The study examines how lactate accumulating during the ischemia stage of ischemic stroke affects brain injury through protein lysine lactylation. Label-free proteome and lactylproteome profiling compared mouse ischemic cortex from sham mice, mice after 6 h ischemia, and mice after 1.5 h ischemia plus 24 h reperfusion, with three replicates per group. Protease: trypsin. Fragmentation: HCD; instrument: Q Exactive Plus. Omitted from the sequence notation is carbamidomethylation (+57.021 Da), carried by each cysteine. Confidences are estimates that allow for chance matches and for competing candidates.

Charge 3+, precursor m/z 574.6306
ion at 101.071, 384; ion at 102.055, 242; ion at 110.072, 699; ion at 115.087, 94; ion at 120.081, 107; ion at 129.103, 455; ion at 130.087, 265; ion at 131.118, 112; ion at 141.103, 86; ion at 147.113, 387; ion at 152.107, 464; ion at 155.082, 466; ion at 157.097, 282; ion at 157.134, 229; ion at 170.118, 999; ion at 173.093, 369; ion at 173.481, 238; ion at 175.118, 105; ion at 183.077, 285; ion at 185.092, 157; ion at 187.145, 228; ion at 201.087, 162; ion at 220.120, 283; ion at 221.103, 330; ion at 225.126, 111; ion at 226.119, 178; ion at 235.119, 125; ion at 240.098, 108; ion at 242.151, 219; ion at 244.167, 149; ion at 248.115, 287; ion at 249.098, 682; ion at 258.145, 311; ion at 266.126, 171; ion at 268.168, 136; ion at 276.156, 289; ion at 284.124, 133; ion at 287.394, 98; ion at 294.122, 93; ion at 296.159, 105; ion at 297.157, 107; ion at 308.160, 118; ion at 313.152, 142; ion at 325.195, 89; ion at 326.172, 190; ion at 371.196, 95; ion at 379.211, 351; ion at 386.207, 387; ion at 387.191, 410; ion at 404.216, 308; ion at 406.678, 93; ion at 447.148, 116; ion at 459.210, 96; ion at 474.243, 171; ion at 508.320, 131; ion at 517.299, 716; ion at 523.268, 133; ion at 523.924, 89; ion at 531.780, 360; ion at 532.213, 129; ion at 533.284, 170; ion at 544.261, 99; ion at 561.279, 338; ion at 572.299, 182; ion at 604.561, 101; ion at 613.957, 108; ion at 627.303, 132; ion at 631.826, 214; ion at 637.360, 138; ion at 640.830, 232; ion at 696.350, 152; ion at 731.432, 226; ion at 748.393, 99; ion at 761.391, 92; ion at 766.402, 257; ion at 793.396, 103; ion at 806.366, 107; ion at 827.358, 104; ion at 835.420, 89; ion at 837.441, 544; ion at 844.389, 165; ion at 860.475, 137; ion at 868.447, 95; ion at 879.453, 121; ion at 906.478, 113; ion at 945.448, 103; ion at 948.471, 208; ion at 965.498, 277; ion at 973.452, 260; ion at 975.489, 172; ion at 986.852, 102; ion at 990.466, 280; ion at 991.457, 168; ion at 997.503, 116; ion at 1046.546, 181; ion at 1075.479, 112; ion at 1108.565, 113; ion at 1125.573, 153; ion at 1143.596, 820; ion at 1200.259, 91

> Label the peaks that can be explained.
y(1) +K (147.113); y(2) +E (276.156); y(3) +Q (404.216); y(4) +L (517.299); y(5) +K[hydroxyisobutyryl] (731.432); y(6) +E (860.475); y(8) +AD (1046.546); y(9) +P (1143.596); y(9)++ (572.299); y(10)++ +H (640.830); b(2) +EA (201.087); b(9) (991.457); y(1)-H2O (129.103); y(1)-NH3 (130.087); y(2)-H2O (258.145); y(3)-H2O (386.207); y(3)-NH3 (387.191); y(9)-H2O (1125.573); y(10)-H2O++ (631.826); y(11)-NH3++ (696.350); b(2)-H2O (183.077); b(3)-H2O (296.159); b(5)-H2O (561.279); b(8)-H2O (844.389); a(1) (102.055); a(2) (173.093); int(PAD) (284.124); int(LQE) (371.196); int(IQH) (379.211); int(DEK[hydroxyisobutyryl]) (459.210); int(PADEK[hydroxyisobutyryl]) (627.303); imm. Q (101.071); imm. H (110.072)

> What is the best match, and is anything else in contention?
1. EAIQHPADEK[hydroxyisobutyryl]LQEK [0.90]

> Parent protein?
CYFIP-related Rac1 interactor B (Cyrib, Q921M7), residues 65 to 78.